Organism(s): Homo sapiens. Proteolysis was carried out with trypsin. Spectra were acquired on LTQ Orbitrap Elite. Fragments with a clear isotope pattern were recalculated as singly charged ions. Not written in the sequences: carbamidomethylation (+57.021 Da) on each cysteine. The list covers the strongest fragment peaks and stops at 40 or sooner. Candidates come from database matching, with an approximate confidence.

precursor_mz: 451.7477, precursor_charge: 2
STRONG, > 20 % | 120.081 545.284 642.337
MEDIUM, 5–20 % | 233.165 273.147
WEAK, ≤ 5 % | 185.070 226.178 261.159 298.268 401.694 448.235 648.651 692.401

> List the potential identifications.
- FLPPSWR (prob. 95%)

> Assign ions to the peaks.
642.337: y5; 120.081: imm. F; 545.284: y4; 233.165: a2; 273.147: y4++; 261.159: b2; 448.235: y3

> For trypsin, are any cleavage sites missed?
No missed sites.